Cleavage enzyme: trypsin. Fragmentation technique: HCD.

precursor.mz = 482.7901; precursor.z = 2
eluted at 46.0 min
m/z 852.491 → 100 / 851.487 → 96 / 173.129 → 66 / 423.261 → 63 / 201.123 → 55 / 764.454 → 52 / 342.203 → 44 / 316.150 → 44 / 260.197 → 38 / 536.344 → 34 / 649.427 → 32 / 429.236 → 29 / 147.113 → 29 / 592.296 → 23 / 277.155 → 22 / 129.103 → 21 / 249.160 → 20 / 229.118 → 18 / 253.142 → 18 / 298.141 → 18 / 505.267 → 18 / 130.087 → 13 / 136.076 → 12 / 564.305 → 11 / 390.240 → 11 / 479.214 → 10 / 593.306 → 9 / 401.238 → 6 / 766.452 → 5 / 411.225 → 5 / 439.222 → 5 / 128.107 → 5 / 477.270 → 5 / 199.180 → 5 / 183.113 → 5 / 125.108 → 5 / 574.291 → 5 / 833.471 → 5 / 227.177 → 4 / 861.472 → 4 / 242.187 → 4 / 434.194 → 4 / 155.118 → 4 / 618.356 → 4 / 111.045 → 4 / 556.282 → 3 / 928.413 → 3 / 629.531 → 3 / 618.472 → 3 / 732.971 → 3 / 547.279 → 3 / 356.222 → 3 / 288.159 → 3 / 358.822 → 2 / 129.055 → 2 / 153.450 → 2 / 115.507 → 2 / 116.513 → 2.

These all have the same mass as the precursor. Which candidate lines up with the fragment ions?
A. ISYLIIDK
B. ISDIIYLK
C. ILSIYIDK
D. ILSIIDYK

Result: B, ISDIIYLK. Matched b and y fragment ions: 5 for A, 10 for B, 3 for C and 3 for D.

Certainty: 99%
Identified fragments: y7+i at 852.49, y7 at 851.49, a2 at 173.13, y3 at 423.26, b2 at 201.12, y6 at 764.45, int. DII at 342.20, b3 at 316.15, y2 at 260.20, y4 at 536.34, y5 at 649.43, b4 at 429.24, y1 at 147.11, int. IY at 277.16, y1-H2O at 129.10, int. IY-CO at 249.16, int. DI at 229.12, b3-H2O at 298.14, int. DIIY at 505.27, y1-NH3 at 130.09, imm. Y at 136.08, int. IIY at 390.24, a4 at 401.24, b4-H2O at 411.23, int. II-CO at 199.18, b2-H2O at 183.11, y7-H2O at 833.47, int. II at 227.18, y2-H2O at 242.19, a3 at 288.16